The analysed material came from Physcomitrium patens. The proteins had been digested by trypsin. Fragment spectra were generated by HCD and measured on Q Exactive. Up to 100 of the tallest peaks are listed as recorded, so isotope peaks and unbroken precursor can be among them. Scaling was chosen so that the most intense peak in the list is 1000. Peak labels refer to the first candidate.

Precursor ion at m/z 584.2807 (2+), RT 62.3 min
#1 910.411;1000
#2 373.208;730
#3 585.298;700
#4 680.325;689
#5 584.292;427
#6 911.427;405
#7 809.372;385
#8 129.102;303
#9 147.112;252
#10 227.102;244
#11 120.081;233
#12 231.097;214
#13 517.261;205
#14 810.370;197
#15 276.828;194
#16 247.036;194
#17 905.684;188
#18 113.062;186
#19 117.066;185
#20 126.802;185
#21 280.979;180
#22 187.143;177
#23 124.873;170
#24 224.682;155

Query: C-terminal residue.
K, lysine.

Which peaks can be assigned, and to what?
| m/z | ion |
|---|---|
| 147.11 | y1 |
| 373.21 | y3 |
| 517.26 | y5 |
| 680.33 | y6 |
| 809.37 | y7 |
| 910.41 | y8 |
| 129.10 | y1-H2O |
| 117.07 | a2 |
| 227.10 | PE internal |
| 231.10 | TE internal |
| 810.37 | y7 M+1 |

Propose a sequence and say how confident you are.
GSITEYGSPEK (confidence 99%)